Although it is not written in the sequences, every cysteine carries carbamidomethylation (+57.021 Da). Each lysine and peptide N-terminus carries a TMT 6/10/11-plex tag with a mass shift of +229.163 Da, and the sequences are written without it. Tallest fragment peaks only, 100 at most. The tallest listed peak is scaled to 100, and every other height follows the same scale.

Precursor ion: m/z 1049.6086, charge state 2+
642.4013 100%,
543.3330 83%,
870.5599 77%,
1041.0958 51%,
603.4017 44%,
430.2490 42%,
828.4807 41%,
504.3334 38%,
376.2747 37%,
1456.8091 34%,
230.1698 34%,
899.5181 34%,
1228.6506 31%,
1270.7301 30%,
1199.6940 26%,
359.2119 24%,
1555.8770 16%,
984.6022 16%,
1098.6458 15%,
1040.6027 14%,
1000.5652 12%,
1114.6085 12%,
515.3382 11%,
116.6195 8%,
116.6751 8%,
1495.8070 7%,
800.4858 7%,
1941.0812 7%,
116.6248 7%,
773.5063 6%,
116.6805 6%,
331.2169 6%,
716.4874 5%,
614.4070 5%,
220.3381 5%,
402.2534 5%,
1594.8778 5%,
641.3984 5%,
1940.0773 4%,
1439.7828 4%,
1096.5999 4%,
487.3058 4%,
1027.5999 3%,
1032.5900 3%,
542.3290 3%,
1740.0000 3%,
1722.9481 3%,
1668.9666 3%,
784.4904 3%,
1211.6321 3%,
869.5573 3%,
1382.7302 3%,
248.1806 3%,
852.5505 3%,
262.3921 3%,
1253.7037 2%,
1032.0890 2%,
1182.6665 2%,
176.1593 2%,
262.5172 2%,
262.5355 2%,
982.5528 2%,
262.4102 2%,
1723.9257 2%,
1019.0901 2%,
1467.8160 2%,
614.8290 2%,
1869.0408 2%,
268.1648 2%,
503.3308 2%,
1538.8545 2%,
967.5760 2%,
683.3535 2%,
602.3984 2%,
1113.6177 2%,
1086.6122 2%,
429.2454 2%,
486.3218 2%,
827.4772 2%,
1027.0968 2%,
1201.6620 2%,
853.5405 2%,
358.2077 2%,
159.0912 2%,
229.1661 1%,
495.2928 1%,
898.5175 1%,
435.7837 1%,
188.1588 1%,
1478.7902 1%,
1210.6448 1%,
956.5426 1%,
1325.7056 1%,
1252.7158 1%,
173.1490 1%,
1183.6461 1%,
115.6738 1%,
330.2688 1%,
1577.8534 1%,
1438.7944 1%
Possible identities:
  EAIVWATNNPGIVQK (99%)
Modifications: only the fixed ones
Elemental formula: C90[13C]8H158N22[15N]2O26
Calculated monoisotopic mass: 2097.1988 Da
Mass error: +1.8 ppm
Protein match: ABC transporter substrate-binding protein (DQK91_19555, A0A6P1ZEQ2)
Organism: Oceanidesulfovibrio marinus
Fragment assignments:
159.0912: imm. W
230.1698: intact tag
268.1648: internal-PGI
331.2169: a1
359.2119: b1
376.2747: y1
402.2534: a2
430.2490: b2
486.3218: y2-H2O
487.3058: y2-NH3
495.2928: internal-PGIVQ
504.3334: y2
515.3382: a3
543.3330: b3
603.4017: y3
614.4070: a4
642.4013: b4
716.4874: y4
773.5063: y5
800.4858: a5
828.4807: b5
853.5405: y6-NH3
870.5599: y6
899.5181: b6
967.5760: y7-NH3
982.5528: b7-H2O
984.6022: y7
1000.5652: b7
1040.6027: prec-H2O++
1041.0958: prec-NH3++
1086.6122: a8
1096.5999: b8-H2O
1098.6458: y8
1114.6085: b8
1182.6665: y9-NH3
1199.6940: y9
1210.6448: b9-H2O
1211.6321: b9-NH3
1228.6506: b9
1252.7158: y10-H2O
1253.7037: y10-NH3
1270.7301: y10
1325.7056: b10
1382.7302: b11
1438.7944: y11-H2O
1439.7828: y11-NH3
1456.8091: y11
1467.8160: a12
1478.7902: b12-NH3
1495.8070: b12
1538.8545: y12-NH3
1555.8770: y12
1577.8534: b13-NH3
1594.8778: b13
1668.9666: y13
1722.9481: b14
1740.0000: y14

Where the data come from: Species of origin: Oceanidesulfovibrio marinus. Experimental condition: run type: fraction series; strain: CS1; material: cells. Proteins were subjected to digestion with trypsin. Which instrument and fragmentation? Q Exactive Plus and HCD.